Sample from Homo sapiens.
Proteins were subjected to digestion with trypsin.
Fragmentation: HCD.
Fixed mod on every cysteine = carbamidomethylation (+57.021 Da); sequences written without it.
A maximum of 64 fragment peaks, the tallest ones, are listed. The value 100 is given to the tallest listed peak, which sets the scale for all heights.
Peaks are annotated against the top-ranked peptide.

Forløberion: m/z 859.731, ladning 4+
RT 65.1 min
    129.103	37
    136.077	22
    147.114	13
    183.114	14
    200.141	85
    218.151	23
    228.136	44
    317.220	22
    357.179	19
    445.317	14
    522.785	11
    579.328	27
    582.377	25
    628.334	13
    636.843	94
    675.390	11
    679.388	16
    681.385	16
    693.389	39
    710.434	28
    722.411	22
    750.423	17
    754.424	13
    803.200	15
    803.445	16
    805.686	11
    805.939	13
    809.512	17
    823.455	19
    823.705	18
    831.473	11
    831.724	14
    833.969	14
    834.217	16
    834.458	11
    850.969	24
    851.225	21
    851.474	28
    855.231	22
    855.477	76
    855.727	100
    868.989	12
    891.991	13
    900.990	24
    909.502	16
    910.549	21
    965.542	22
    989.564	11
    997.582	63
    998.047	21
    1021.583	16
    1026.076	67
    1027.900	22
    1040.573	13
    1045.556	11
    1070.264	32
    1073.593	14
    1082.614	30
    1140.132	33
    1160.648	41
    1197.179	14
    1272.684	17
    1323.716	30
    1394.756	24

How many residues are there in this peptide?
It contains 31 residues.

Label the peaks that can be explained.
{"y1-H2O": 129.10, "imm Y": 136.08, "y1": 147.11, "a2": 200.14, "y2": 218.15, "b2": 228.14, "y3": 317.22, "b3": 357.18, "y4": 445.32, "b9++": 522.79, "b10++": 579.33, "y5": 582.38, "b11-NH3++": 628.33, "b11++": 636.84, "b19+++": 681.39, "b12++": 693.39, "y6": 710.43, "y13++": 754.42, "y7": 809.51, "p-H2O++++": 855.23, "p-NH3++++": 855.48, "p-NH3++++ isotope": 855.73, "y15++": 868.99, "b17-H2O++": 891.99, "b17++": 900.99, "b25+++": 909.50, "y8": 910.55, "y26+++": 965.54, "y9": 997.58, "b19++": 1021.58, "y19++": 1026.08, "b28+++": 1040.57, "y29+++": 1070.26, "b29+++": 1073.59, "y20++": 1082.61, "y21++": 1140.13, "y10": 1160.65, "b11": 1272.68, "y11": 1323.72, "y12": 1394.76}

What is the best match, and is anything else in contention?
NLENAKRFAIDIGGSLTKLAYYSTVQHKVAK
Certainty: 99%

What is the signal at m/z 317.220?
m/z 317.220 corresponds to y3, i.e. the last 3 residues (VAK), charge 1+.

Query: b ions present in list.
b2, b3, b9, b10, b11, b12, b17, b19, b25, b28 and b29.

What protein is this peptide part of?
4'-phosphopantetheine phosphatase (PANK4, Q9NVE7), residues 30 to 60.